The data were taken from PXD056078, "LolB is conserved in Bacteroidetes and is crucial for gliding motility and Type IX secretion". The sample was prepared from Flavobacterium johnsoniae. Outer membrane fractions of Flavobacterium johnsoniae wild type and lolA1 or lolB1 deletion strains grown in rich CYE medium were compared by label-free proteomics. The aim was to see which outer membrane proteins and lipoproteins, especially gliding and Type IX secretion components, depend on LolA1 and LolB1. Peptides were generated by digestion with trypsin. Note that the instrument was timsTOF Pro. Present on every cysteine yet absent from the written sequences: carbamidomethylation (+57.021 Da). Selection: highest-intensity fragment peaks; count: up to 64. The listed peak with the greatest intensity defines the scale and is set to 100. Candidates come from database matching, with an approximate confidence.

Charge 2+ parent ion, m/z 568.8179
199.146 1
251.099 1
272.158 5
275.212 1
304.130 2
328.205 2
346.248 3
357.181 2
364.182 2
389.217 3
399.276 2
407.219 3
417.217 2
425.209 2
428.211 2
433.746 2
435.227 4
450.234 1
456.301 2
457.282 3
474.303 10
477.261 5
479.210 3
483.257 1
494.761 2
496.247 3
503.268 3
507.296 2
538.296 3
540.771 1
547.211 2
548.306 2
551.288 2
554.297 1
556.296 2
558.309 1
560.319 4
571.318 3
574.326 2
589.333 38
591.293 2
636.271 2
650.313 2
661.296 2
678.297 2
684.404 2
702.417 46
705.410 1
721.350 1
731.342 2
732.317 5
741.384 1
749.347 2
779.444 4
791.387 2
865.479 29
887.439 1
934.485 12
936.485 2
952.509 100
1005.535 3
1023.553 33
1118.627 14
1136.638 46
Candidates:
- LASYIDQAKK (almost certain, 99%)
PTMs: none; Explained intensity: 77%; Cleavages seen: 8 of 9; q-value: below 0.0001; Precursor neutral mass: 1135.621 Da
Labelled peaks: 952.509 -> y8; 1136.638 -> prec; 702.417 -> y6; 589.333 -> y5; 1023.553 -> y9; 865.479 -> y7; 934.485 -> y8-H2O; 474.303 -> y4; 272.158 -> b3; 435.227 -> b4; 457.282 -> y4-NH3; 503.268 -> y9-H2O++; 1005.535 -> y9-H2O; 346.248 -> y3; 571.318 -> y5-H2O; 548.306 -> b5; 791.387 -> b7; 684.404 -> y6-H2O; 417.217 -> b4-H2O; 275.212 -> y2